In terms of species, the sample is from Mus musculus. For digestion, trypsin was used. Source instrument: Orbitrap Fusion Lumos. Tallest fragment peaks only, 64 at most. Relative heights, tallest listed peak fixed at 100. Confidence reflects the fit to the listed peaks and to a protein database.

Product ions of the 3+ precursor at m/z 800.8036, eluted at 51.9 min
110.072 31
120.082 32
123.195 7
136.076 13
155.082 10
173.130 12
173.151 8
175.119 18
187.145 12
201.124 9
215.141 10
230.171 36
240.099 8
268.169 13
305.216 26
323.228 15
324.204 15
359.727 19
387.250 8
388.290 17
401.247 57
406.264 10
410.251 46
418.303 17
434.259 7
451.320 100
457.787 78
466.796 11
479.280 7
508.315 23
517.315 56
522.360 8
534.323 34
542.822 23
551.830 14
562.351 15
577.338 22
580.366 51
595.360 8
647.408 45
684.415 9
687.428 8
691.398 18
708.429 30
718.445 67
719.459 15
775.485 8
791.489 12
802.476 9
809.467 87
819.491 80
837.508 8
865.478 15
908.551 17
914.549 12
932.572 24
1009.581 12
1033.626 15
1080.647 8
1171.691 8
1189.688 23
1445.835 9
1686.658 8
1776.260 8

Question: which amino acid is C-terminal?
Lysine, written K.

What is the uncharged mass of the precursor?
2399.389 Da [(m/z − 1.00728) × 3].

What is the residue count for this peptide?
It contains 17 residues.

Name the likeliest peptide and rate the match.
- [TMTpro]-TQLATLTSSLATVTQEK[TMTpro] (almost certain)

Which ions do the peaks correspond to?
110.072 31 n/a
120.082 32 n/a
123.195 7 n/a
136.076 13 n/a
155.082 10 n/a
173.130 12 int(SL-CO)
173.151 8 n/a
175.119 18 n/a
187.145 12 int(TL-CO)
201.124 9 int(SL)
215.141 10 int(TL)
230.171 36 n/a
240.099 8 n/a
268.169 13 n/a
305.216 26 cleaved tag
323.228 15 n/a
324.204 15 n/a
359.727 19 n/a
387.250 8 n/a
388.290 17 n/a
401.247 57 n/a
406.264 10 b1
410.251 46 n/a
418.303 17 n/a
434.259 7 n/a
451.320 100 y1
457.787 78 n/a
466.796 11 n/a
479.280 7 n/a
508.315 23 n/a
517.315 56 n/a
522.360 8 n/a
534.323 34 b2
542.822 23 n/a
551.830 14 n/a
562.351 15 y2-H2O
577.338 22 n/a
580.366 51 y2
595.360 8 n/a
647.408 45 b3
684.415 9 n/a
687.428 8 n/a
691.398 18 y3-NH3
708.429 30 y3
718.445 67 b4
719.459 15 n/a
775.485 8 n/a
791.489 12 n/a
802.476 9 b5-NH3
809.467 87 y4
819.491 80 b5
837.508 8 n/a
865.478 15 n/a
908.551 17 y5
914.549 12 n/a
932.572 24 b6
1009.581 12 y6
1033.626 15 b7
1080.647 8 n/a
1171.691 8 n/a
1189.688 23 b9-H2O
1445.835 9 n/a
1686.658 8 n/a
1776.260 8 n/a

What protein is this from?
GRIP and coiled-coil domain-containing protein 1 (Gcc1, Q9D4H2), residues 163 to 179.

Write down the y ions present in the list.
y1, y2, y3, y4, y5 and y6.

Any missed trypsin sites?
There are none.